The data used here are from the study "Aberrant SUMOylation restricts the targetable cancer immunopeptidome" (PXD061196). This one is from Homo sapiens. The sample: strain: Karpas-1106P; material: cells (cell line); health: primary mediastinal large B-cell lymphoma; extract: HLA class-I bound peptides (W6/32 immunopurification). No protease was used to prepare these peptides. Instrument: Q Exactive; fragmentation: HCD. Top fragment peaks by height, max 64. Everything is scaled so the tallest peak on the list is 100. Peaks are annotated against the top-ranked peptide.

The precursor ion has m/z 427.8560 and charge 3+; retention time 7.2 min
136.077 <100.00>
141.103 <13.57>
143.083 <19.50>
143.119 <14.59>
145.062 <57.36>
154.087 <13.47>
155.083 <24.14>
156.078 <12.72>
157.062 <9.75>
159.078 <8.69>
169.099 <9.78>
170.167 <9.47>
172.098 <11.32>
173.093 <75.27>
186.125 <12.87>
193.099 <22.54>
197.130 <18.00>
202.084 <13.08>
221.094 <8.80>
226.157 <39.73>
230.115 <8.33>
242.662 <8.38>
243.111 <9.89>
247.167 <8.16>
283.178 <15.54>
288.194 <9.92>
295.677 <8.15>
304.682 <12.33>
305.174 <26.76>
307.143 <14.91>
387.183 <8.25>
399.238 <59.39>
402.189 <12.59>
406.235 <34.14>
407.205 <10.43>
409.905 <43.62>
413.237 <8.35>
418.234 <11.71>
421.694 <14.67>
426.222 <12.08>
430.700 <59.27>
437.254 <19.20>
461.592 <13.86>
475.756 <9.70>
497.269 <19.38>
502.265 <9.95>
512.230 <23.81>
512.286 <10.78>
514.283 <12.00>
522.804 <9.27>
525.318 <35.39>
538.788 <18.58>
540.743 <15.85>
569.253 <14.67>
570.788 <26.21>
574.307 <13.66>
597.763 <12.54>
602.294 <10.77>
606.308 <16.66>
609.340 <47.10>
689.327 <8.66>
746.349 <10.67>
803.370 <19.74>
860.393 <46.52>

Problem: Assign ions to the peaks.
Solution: 243.111 (y2), 602.294 (y6), 689.327 (y7), 746.349 (y8), 803.370 (y9), 402.189 (y9++), 860.393 (y10), 430.700 (y10++), 512.230 (y11++), 540.743 (y12++), 569.253 (y13++), 597.763 (y14++), 145.062 (b2), 202.084 (b3), 421.694 (y10-H2O++), 136.077 (imm(Y))

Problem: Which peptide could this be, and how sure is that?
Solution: SGGGYGGGSGKSSHS
Match confidence: 0.99

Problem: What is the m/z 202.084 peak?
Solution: m/z 202.084: b3, the first 3 residues (SGG), charge 1+.